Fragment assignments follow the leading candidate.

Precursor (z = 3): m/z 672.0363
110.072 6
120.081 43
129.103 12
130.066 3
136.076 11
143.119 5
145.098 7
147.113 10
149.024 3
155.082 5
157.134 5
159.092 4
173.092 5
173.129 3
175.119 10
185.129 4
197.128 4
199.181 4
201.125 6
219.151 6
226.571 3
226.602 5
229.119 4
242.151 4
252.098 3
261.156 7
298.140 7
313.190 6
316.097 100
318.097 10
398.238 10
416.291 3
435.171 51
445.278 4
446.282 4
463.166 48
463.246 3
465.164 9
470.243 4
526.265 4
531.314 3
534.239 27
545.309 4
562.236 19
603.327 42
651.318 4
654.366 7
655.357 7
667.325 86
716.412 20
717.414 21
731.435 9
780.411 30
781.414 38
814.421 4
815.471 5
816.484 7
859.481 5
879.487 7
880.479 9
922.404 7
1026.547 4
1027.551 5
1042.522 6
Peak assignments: 147.11 y1 +K; 416.29 y4 +GLV; 531.31 y5 +D; 731.44 y7 +TV; 859.48 y8 +Q; 229.12 b2 +LD; 814.42 b7; 1042.52 b9 +VE; 129.10 y1-H2O; 201.13 a2; 110.07 immonium H; 120.08 immonium F
Peptide call: LDFSHITVELQTVDGLVK [0.90]
PTMs: none
Chemical formula: C91H148N22O29
Theoretical neutral mass: 2013.0783 Da
Precursor mass error: +4.4 ppm
Matched intensity: 14%
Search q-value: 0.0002
Observed mass: 2013.087 Da

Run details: Taxonomy: Arabidopsis thaliana. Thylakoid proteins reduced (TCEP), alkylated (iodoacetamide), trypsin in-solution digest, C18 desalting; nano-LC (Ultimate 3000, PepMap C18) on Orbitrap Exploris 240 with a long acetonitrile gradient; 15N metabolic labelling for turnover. Conditions of this sample: strain: Col-0; genotype: wild type; treatment: 15N metabolic labelling. The digesting enzyme was trypsin. Instrument: Orbitrap Exploris 240; fragmentation: HCD.